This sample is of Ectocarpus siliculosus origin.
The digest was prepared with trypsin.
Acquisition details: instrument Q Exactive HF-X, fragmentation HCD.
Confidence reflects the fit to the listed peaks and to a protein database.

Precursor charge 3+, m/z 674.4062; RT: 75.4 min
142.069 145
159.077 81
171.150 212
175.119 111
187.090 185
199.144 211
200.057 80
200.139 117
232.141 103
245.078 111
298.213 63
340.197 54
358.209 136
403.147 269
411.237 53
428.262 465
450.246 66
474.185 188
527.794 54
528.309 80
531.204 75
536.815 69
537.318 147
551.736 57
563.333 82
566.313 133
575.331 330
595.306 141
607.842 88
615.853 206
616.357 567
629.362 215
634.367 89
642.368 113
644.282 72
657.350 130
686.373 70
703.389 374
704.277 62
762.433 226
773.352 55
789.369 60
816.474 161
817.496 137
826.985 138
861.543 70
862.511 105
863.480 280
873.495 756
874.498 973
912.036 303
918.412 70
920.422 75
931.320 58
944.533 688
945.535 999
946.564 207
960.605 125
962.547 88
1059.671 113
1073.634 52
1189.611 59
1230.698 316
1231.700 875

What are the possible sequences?
VVVAPRPGLAVVTGAALFGAR (confidence 0.99)

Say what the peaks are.
y10-H2O: 944.533
y19++: 912.036
y9: 863.480
y8: 762.433
a2: 171.150
b2: 199.144
y17++: 826.985
b10: 960.605
b11: 1059.671
y1: 175.119
y18++: 862.511
y6: 634.367
y10: 962.547
y5: 563.333
y4: 450.246
b3: 298.213

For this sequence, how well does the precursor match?
The computed m/z is 674.4055; the error is therefore +1.1 ppm.

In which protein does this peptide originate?
Heat shock protein 70-putative (Hsp, D7FNB5), residues 424 to 444.

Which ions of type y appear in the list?
y1, y4, y5, y6, y8, y9, y10, y17, y18 and y19.